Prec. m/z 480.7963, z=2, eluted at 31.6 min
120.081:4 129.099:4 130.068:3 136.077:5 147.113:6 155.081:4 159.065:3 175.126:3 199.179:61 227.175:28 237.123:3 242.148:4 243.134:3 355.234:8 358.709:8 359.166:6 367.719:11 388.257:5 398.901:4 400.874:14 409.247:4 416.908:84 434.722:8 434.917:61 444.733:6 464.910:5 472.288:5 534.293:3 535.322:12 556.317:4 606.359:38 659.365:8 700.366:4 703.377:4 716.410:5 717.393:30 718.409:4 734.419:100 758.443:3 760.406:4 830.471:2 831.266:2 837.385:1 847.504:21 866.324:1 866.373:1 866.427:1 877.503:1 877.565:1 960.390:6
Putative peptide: LLQAFLQK, firm, 99%
Elemental formula: C46H77N11O11; Theoretical neutral mass: 959.5804 Da; Mass error: -2.4 ppm; Bond coverage: 6 of 7; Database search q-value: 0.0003
Assignments:
120.081 4 Imm-F
129.099 4 unassigned
130.068 3 unassigned
136.077 5 unassigned
147.113 6 y1+
155.081 4 unassigned
159.065 3 unassigned
175.126 3 unassigned
199.179 61 a2+
227.175 28 b2+
237.123 3 unassigned
242.148 4 internal-LQ
243.134 3 unassigned
355.234 8 b3+
358.709 8 unassigned
359.166 6 unassigned
367.719 11 y6++
388.257 5 y3+
398.901 4 unassigned
400.874 14 unassigned
409.247 4 b4-NH3+
416.908 84 unassigned
434.722 8 unassigned
434.917 61 unassigned
444.733 6 unassigned
464.910 5 unassigned
472.288 5 precursor-NH3++
534.293 3 unassigned
535.322 12 y4+
556.317 4 b5-NH3+
606.359 38 y5+
659.365 8 unassigned
700.366 4 unassigned
703.377 4 unassigned
716.410 5 unassigned
717.393 30 y6-NH3+
718.409 4 unassigned
734.419 100 y6+
758.443 3 unassigned
760.406 4 unassigned
830.471 2 y7-NH3+
831.266 2 unassigned
837.385 1 unassigned
847.504 21 y7+
866.324 1 unassigned
866.373 1 unassigned
866.427 1 unassigned
877.503 1 unassigned
877.565 1 unassigned
960.390 6 unassigned

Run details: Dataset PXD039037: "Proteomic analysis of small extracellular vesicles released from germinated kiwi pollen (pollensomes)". Origin (species): Actinidia chinensis. Digestion of the proteins employed trypsin. The instrument was TripleTOF 6600.